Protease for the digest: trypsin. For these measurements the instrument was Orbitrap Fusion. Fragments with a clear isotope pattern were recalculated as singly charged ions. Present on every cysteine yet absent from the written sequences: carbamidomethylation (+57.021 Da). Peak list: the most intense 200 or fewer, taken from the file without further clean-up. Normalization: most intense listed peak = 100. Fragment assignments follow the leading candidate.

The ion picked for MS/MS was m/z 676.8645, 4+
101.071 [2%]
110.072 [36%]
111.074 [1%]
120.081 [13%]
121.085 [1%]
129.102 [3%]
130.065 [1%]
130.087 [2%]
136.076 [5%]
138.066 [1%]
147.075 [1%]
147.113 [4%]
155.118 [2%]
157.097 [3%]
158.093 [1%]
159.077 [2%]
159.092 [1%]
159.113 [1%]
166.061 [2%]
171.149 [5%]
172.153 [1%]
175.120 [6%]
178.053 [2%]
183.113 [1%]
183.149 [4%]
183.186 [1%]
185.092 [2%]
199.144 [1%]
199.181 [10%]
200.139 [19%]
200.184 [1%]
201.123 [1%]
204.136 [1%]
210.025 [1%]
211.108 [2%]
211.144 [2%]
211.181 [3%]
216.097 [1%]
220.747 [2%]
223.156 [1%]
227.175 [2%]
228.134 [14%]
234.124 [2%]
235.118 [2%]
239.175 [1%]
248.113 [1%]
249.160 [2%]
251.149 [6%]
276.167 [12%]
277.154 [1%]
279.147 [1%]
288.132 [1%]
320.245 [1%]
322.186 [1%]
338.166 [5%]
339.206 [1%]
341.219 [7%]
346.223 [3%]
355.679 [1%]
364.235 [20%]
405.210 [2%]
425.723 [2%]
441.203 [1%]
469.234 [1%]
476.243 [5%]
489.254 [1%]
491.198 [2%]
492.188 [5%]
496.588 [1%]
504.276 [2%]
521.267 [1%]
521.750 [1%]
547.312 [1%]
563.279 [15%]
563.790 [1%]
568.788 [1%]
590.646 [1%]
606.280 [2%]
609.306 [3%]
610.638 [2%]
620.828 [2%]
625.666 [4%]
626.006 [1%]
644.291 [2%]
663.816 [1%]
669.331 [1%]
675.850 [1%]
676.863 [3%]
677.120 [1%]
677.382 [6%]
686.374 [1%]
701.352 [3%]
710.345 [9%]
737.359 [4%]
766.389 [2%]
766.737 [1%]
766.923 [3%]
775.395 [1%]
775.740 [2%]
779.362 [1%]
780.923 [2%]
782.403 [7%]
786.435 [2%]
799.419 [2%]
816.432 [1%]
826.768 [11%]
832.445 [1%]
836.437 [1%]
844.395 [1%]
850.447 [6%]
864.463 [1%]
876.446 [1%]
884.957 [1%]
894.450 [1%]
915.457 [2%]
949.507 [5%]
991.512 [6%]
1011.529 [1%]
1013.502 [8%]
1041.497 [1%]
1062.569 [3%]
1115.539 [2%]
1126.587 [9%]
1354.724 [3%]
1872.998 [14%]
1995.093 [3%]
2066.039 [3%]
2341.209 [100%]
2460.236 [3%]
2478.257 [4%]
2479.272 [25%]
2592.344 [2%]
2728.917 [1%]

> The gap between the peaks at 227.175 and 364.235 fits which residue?
Gap 137.060: histidine (H), residue mass 137.059.

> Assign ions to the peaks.
175.120: y1+ | 276.167: y2+ | 405.210: y3+ | 476.243: y4+ | 563.279: y5+ | 710.345: y6+ | 355.679: y6++ | 991.512: y9+ | 1872.998: y16+ | 2341.209: y20+ | 2478.257: y21+ | 826.768: y21+++ | 864.463: y22+++ | 227.175: b2+ | 364.235: b3+ | 832.445: b7+ | 1995.093: b17+ | 158.093: y1-NH3+ | 876.446: y8-H2O+ | 2460.236: y21-H2O+ | 346.223: b3-H2O+ | 1062.569: b18-H2O++ | 199.181: a2+ | 676.863: prec++++ | 159.077: int(SA) | 183.149: int(PI-CO) | 211.144: int(PI) | 223.156: int(LH-CO) | 235.118: int(HP) | 251.149: int(LH) | 469.234: int(PIEE) | 110.072: immonium H | 120.081: immonium F | 111.074: immonium H 13C | 121.085: immonium F 13C | 200.184: a2+ 13C | 677.120: prec++++ 13C

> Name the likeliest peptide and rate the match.
ILHPIEEPRREELTPIAFSAETR
Est. probability: 99%
Alternatives: none found

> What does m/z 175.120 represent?
The signal at m/z 175.120 corresponds to y1+, namely the last residue (R), charge 1+.

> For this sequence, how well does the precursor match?
Theory gives m/z 676.8659; the error is then -2.0 ppm.